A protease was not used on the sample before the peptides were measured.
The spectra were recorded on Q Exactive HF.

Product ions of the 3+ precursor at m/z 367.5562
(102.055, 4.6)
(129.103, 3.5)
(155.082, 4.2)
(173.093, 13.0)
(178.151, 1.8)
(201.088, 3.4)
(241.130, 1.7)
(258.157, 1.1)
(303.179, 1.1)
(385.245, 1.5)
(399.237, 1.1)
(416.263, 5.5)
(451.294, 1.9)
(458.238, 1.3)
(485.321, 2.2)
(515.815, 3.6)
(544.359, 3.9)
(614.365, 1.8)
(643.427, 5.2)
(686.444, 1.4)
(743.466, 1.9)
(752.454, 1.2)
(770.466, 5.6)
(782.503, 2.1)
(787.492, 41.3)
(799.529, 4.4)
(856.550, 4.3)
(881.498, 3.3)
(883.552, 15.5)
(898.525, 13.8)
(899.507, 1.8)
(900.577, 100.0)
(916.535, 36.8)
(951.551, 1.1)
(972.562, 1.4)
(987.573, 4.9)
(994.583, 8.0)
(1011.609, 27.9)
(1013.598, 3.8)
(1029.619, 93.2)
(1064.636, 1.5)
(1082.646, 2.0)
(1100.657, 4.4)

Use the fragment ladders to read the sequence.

Converting the precursor at m/z 367.5562 (3+) to neutral mass gives 1099.647 Da.

Take water plus a proton (19.018) as the start and read the y series from the C-terminus:
y? 416.263: +397.245 = a stretch of undetermined residues
y? 544.359: +128.096 = K
y? 643.427: +99.068 = V
y? 799.529: +156.102 = R
y? 900.577: +101.048 = T
y? 1029.619: +129.042 = E
From the final y ion to the whole peptide (MH+): 71.04 = A

The b ions, taken from the N-terminus, build up from a proton (1.007):
b2 201.088: +200.081 = perhaps A + E, or C + P (order unknown)
b4 458.238: +257.150 = perhaps E + K, or R + T (order unknown)

Putting the steps together: AETRVK[gap 397.245]. This is not a full sequence.

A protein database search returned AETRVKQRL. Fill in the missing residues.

397.245: QRL, 397.244 by calculation
Peptide mass: 1099.646 Da (calculated).

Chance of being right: 99%
Fragment annotation: 102.055 = immonium E | 173.093 = a2 | 201.088 = b2 | 258.157 = internal TR | 399.237 = y3-NH3 | 416.263 = y3 | 458.238 = b4 | 485.321 = internal TRVK | 544.359 = y4 | 643.427 = y5 | 782.503 = y6-NH3 | 799.529 = y6 | 883.552 = y7-NH3 | 900.577 = y7 | 951.551 = b8-H2O | 1011.609 = y8-H2O | 1029.619 = y8 | 1100.657 = parent